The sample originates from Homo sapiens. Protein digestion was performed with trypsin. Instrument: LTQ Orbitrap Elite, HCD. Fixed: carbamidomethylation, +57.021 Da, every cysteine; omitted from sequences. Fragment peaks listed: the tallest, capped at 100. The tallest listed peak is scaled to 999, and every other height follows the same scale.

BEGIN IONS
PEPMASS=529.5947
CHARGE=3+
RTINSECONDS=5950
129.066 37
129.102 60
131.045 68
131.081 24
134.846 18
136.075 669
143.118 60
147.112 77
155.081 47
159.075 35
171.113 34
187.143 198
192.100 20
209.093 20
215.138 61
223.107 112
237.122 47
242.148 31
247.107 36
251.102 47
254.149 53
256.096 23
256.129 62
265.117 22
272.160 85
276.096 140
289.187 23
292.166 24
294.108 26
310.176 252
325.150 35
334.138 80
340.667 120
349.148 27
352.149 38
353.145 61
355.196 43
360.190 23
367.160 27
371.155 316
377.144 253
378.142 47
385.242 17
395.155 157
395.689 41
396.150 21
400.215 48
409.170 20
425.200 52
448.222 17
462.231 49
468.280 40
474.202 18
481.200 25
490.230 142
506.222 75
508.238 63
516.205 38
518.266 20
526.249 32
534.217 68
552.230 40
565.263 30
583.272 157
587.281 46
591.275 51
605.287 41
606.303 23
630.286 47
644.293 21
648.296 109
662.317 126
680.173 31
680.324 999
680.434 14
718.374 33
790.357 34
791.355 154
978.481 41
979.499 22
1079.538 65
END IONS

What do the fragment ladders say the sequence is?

For precursor m/z 529.5947 and charge 3+: neutral mass 1585.762 Da.

y ions in order from the C-terminus, measured from water plus a proton (19.018):
y1 147.112: +128.094 = K
y2 310.176: +163.064 = Y
y3 425.200: +115.024 = D
y4 526.249: +101.049 = T
y5 583.272: +57.023 = G
y6 680.324: +97.052 = P
y? 978.481: +298.157 = unidentified residues
y? 1079.538: +101.057 = T
Last y ion to whole peptide (MH+): 507.23 = unidentified residues

In the b series, reading runs from the N-terminus and begins at a proton (1.007):
b1 131.045: +130.038 = S with the terminal +43.01
b2 294.108: +163.063 = Y
b3 395.155: +101.047 = T
b4 508.238: +113.083 = L/I

Result: (carb)-SYTLT<298.157>PGTDYK, incomplete where a mass is shown. I and L are not distinguished.

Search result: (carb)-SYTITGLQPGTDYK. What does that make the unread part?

GLQ accounts for the 298.157 gap (calc. 298.164).
Peptide mass: 1585.762 Da (calculated).

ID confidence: 90%
Identified fragments: 680.324: y6 | 136.075: immonium Y | 371.155: internal PGTD | 377.144: b3-H2O | 310.176: y2 | 187.143: internal TI-CO | 395.155: b3 | 583.272: y5 | 791.355: y7-NH3 | 490.230: b4-H2O | 276.096: b2-H2O | 662.317: y6-H2O | 340.667: y6++ | 648.296: b6-H2O | 272.160: internal ITG | 147.112: y1 | 534.217: internal PGTDY | 131.045: b1 | 1079.538: y10 | 508.238: b4 | 256.129: internal PGT | 215.138: internal TI | 143.118: internal GL-CO | 129.102: y1-H2O | 254.149: internal ITG-H2O | 425.200: y3 | 591.275: b5-H2O | 400.215: internal TGLQ | 237.122: internal YT-CO | 155.081: internal PG | 395.689: y7-H2O++ | 978.481: y9 | 247.107: internal YT-H2O | 159.075: internal TG | 171.113: internal GL | 526.249: y4 | 242.148: internal LQ | 565.263: y5-H2O | 367.160: a3 | 294.108: b2 | 292.166: y2-H2O | 131.081: internal TG-CO | 265.117: internal YT | 385.242: internal ITGL